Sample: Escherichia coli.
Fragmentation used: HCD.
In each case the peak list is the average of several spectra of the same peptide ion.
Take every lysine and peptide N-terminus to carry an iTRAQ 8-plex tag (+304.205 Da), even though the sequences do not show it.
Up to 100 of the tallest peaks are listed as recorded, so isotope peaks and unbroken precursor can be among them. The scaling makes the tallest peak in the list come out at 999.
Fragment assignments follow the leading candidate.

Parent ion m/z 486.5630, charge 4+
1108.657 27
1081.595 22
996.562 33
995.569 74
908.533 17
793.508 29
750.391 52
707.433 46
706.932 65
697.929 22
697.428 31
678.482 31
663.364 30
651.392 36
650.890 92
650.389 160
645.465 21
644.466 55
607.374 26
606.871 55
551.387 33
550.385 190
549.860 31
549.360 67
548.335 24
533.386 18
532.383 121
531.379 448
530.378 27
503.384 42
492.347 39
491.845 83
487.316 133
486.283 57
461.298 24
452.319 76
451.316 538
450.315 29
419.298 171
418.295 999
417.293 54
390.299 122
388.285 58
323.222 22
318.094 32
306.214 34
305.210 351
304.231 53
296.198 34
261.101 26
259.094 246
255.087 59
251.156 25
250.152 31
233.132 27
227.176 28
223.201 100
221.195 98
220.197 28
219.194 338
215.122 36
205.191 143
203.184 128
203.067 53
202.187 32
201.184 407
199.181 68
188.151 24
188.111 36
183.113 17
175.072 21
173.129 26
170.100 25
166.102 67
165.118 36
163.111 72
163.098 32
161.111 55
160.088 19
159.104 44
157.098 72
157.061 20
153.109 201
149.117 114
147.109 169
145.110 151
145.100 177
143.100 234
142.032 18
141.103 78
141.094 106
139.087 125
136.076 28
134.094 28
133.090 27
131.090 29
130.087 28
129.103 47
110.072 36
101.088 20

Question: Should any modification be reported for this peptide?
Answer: No modifications to list.

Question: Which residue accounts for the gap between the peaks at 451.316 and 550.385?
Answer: It works out to 99.069, which fits valine (V) (residue mass 99.068).

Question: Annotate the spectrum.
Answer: y1 +K 451.316, y2 +V 550.385, y3++ +K 491.845, y4++ +D 549.360, y5++ +D 606.871, y6++ +S 650.389, y7++ +L 706.932, b1 +I 418.295, b2 +I 531.379, b3 +L 644.466, b7++ 697.428, y2-H2O 532.383, a1 390.299, a2 503.384, internal SDD 318.094, internal DDK 663.364, internal SDDK 750.391, whole tag 305.210, whole tag M+1 306.214, b1 M+1 419.298, y1 M+1 452.319, y3++ M+1 492.347, y2-H2O M+1 533.386, y4++ M+1 549.860, y2 M+1 551.387, y5++ M+1 607.374, b3 M+1 645.465, y6++ M+1 650.890, y6++ M+2 651.392, b7++ M+1 697.929, y7++ M+1 707.433

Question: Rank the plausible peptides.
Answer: IILSDDKVK
Certainty: 0.99

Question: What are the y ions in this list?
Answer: y1, y2, y3, y4, y5, y6 and y7.

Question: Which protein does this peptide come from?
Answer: Succinate--CoA ligase [ADP-forming] subunit beta (sucC, P0A836), residues 304 to 312.

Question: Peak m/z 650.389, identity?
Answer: What appears at m/z 650.389 is y6++, namely the last 6 residues (SDDKVK), charge 2+.

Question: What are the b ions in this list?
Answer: b1, b2, b3 and b7.